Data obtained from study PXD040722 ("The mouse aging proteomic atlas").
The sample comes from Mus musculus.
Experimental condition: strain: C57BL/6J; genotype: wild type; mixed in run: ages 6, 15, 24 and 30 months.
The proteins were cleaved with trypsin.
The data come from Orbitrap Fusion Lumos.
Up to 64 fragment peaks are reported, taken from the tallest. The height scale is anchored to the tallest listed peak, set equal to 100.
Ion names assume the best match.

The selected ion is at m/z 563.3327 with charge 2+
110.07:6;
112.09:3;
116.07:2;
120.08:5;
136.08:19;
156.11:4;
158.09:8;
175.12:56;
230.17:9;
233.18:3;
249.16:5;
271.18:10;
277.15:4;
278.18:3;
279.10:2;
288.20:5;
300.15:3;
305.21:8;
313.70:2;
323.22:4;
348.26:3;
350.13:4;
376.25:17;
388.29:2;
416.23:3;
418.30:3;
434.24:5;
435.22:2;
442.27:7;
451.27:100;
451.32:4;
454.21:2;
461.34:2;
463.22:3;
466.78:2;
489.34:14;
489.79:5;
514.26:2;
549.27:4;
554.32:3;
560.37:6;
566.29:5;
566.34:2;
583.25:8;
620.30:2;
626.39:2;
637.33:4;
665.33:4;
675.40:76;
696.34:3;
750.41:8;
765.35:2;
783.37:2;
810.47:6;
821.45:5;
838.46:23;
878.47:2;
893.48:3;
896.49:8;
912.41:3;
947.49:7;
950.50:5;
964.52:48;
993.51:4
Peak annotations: 175.12: y1+ +R, 288.20: y2+ +L, 451.27: y3+ +Y, 566.29: y4+ +D, 637.33: y5+ +A, 750.41: y6+ +I, 376.25: b1+ +[+304.2071]-A, 489.34: b2+ +I, 560.37: b3+ +A, 675.40: b4+ +D, 838.46: b5+ +Y, 158.09: y1-NH3+, 271.18: y2-NH3+, 434.24: y3-NH3+, 549.27: y4-NH3+, 620.30: y5-NH3+, 348.26: a1+, 461.34: a2+, 810.47: a5+, 554.32: p-H2O++, 249.16: int(YL-CO), 277.15: int(YL), 279.10: int(DY), 300.15: int(IAD), 350.13: int(ADY), 463.22: int(IADY), 112.09: imm R-NH3, 136.08: imm Y, 305.21: cleaved tag
Plausible peptides:
- [+304.2071]-AIADYLR, 65%
- [+304.2071]-ALADYIR, 35%
The sequence fits with Ile and with Leu.
Measured neutral mass: 1124.651 Da